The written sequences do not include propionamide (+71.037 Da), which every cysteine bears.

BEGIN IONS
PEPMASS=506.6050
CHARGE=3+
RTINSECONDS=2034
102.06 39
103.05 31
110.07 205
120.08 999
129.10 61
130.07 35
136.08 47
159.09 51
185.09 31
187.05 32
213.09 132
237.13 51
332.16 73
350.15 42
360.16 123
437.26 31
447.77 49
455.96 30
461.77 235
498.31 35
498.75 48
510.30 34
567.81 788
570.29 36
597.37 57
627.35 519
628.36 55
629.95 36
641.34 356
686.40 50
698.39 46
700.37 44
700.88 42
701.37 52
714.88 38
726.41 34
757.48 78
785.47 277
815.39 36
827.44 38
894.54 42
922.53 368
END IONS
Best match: GRLPVYVHPDFFA
Match probability: 0.99
Competing matches: none close
Elemental formula: C74H104N18O17
Theoretical neutral mass: 1516.7827 Da
Bonds covered: 7 of 12
Source protein: 7,8-dihydropterin-6-yl-methyl-4-(Beta-D-ribofuranosyl)aminobenzene 5'-phosphate synthase (SAMN02745219_02672, A0A1M6JQZ3)
Measured neutral mass: 1516.793 Da
Stretches of unproven order: G1-Y6
Peak annotations:
| m/z | ion |
|---|---|
| 110.07 | immonium H |
| 120.08 | immonium F |
| 136.08 | immonium Y |
| 185.09 | int(PD-CO) |
| 213.09 | int(PD) |
| 237.13 | y2 |
| 350.15 | int(HPD) |
| 360.16 | int(PDF) |
| 461.77 | b8^2+ |
| 510.30 | b9^2+ |
| 567.81 | b10^2+ |
| 641.34 | b11^2+ |
| 686.40 | b6 |
| 714.88 | b12^2+ |
| 757.48 | a7 |
| 785.47 | b7 |
| 922.53 | b8 |

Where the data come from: The sample was obtained from Desulfofundulus sp. TPOSR. Sample conditions: strain: TPOSR (DSM 110707); genome: GCF_011393055.1; material: cells; treatment: lactate (20 mM) as electron donor; time: mid-exponential phase. Proteins were proteolysed with trypsin. How were the spectra acquired? On Orbitrap Exploris 480, using HCD.